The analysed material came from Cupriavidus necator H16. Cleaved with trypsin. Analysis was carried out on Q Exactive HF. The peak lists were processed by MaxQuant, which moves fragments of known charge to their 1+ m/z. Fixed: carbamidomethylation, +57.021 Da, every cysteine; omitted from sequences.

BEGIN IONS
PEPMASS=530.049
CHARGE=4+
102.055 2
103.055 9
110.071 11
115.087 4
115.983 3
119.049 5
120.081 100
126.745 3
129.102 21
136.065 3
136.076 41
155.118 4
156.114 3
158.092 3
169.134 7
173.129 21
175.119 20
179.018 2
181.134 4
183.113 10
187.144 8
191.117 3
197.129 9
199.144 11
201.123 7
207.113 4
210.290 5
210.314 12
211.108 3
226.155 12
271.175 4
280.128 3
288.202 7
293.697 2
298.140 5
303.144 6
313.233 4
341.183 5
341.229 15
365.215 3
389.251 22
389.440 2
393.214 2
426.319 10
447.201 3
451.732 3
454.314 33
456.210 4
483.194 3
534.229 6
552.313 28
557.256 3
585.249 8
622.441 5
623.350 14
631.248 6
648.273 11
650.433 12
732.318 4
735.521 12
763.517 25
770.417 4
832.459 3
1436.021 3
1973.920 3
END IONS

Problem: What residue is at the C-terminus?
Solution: Arginine (R)

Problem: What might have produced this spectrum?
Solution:
#1 RALIPVLPKDDEFAYTIR (high)

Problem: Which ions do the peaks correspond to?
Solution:
mz,ion
102.055,imm(E)
120.081,imm(F)
136.076,imm(Y)
158.092,y1-NH3
169.134,int PV-CO
175.119,y1
197.129,int PV
226.155,int PK
271.175,y2-NH3
288.202,y2
313.233,a3
341.183,int PKD
341.229,b3
389.251,y3
426.319,a4
454.314,b4
456.210,int PKDD
552.313,y4
585.249,int PKDDE
622.441,a6
623.350,y5
650.433,b6
732.318,int PKDDEF
735.521,a7
763.517,b7
770.417,y6

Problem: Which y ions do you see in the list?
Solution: y1, y2, y3, y4, y5 and y6.

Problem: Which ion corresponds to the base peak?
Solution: m/z 120.081 represents imm(F), namely the immonium ion of phenylalanine.

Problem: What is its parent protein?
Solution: Polyribonucleotide nucleotidyltransferase (pnp, Q0KCT4), residues 411 to 428.

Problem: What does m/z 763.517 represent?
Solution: Peak m/z 763.517 -> b7: the first 7 residues (RALIPVL), charge 1+.